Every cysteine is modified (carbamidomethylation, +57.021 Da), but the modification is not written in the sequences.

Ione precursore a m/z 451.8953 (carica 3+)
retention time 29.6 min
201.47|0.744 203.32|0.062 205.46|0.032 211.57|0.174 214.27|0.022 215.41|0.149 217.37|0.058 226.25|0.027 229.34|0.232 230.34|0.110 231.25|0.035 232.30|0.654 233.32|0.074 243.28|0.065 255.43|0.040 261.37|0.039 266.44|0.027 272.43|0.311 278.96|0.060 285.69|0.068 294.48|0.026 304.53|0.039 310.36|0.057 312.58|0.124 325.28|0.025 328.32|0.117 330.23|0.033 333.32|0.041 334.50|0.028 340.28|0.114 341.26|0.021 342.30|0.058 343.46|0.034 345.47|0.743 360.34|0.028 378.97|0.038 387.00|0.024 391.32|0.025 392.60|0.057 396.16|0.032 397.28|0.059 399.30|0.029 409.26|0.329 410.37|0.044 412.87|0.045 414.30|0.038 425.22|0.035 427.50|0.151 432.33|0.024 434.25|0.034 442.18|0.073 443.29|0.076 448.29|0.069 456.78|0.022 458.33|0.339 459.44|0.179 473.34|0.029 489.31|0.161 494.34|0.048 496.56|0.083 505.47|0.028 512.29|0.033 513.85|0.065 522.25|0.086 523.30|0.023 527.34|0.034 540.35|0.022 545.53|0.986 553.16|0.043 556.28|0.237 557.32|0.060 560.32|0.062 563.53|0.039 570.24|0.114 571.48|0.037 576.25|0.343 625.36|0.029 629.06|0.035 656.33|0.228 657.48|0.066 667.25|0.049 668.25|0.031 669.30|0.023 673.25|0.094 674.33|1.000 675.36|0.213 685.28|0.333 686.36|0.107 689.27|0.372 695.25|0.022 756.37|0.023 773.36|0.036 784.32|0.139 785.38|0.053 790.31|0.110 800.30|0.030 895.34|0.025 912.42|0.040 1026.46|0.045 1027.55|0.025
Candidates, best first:
1. PMVNQVEFHPR - very strong
Modifications: none | Molecular formula: C60H92N18O16S | Organism: Bacillus subtilis | Residues whose order the peaks leave open: P1-V3, P10-R11
Assigned peaks: 685.28: y5, 409.26: y3, 272.43: y2, 556.28: y4, 229.34: y5 3+ or b2, 784.32: y6, 328.32: b3, 570.24: b5, 686.36: y5 13C, 442.18: b4, 557.32: y4 13C, 785.38: y6 13C, 1026.46: y8, 410.37: y3 13C, 912.42: y7, 1027.55: y8 13C

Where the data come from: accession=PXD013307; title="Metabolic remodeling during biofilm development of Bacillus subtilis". Sample from Bacillus subtilis subsp. subtilis NCIB 3610 = ATCC 6051 = DSM 10. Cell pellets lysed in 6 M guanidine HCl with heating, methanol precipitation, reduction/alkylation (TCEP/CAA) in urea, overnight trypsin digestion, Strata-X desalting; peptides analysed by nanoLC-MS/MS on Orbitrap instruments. Recorded for this sample: strain: NCIB 3610; material: pellicle biofilm cells; time: 32 h. Proteolysis was carried out with trypsin. Fragmentation was carried out by HCD. The fragment scans are low resolution (about ±0.5 m/z).